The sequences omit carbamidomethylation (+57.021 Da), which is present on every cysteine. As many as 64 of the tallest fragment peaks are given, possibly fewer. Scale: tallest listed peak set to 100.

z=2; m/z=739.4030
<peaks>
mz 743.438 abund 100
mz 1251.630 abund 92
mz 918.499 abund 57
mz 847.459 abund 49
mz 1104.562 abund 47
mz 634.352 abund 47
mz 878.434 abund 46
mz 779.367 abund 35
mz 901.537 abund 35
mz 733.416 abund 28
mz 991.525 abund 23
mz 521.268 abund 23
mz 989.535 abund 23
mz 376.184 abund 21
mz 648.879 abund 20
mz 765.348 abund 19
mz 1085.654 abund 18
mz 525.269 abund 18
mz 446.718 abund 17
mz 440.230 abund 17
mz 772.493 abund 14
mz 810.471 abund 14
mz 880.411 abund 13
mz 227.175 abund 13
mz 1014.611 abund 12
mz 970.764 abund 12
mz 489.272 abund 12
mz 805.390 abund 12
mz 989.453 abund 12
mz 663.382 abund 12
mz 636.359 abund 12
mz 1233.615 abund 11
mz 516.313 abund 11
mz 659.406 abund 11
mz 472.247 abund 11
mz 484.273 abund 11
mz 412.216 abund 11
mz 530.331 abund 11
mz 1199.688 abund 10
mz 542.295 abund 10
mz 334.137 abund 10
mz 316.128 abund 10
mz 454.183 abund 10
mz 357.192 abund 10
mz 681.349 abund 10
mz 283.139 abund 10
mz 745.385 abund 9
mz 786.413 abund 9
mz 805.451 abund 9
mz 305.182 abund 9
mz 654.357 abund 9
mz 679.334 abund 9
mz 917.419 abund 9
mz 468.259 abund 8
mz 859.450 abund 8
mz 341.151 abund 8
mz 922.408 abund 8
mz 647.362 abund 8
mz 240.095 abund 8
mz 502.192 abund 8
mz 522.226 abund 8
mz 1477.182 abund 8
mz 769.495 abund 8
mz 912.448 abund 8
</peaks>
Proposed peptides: {"ILFDAANVLTGSTR": "high"}
Modified residues: none | Elemental formula: C65H108N18O21 | Calculated mass: 1476.7936 Da | Mass error: -1.5 ppm | Cleavages seen: 8 of 13 | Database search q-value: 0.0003 | Measured neutral mass: 1476.791 Da | Residues whose order the peaks leave open: T10-R14
Labelled peaks: 1251.630 y12; 918.499 y9; 847.459 y8; 1104.562 y11; 634.352 y6; 733.416 y7; 521.268 y5; 989.535 y10; 376.184 internal LFD; 227.175 b2; 489.272 b4; 1233.615 y12-H2O; 542.295 b5-H2O; 334.137 internal FDA; 745.385 b7

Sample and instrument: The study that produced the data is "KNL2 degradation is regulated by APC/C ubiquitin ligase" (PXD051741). Sampled organism(s): Arabidopsis thaliana. Recorded for this sample: extract: IgG bead affinity purification, in-gel tryptic digest. enzyme=trypsin. Analysis was carried out on maXis.